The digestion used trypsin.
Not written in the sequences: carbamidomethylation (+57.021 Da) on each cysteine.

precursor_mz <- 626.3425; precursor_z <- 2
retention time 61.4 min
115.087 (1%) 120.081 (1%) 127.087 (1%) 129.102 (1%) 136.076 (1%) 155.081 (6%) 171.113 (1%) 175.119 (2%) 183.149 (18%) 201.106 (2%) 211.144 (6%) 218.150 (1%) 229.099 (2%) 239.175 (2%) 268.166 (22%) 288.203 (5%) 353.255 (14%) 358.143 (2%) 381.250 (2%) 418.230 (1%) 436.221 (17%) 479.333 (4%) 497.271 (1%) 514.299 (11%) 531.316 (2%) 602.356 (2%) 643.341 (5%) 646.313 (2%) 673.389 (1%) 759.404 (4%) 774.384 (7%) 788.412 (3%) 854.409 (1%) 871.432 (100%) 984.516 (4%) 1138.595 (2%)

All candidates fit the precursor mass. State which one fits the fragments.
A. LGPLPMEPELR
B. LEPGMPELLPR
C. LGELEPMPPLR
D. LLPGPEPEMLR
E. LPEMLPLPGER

A fits best. Match counts for b and y ions: 12 for A, 2 for B, 4 for C, 7 for D and 3 for E.

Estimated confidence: firm, 99%
Labelled peaks: y1 = 175.119, y2 = 288.203, y4 = 514.299, y5 = 643.341, y6 = 774.384, y7 = 871.432, y7++ = 436.221, y8 = 984.516, y10 = 1138.595, b2 = 171.113, b3 = 268.166, b4 = 381.250, y4-NH3 = 497.271, y7-NH3 = 854.409, a4 = 353.255, internal GP-CO = 127.087, internal GP = 155.081, internal PL-CO = 183.149, internal PM-CO = 201.106, internal PL = 211.144, internal PM = 229.099, internal PME = 358.143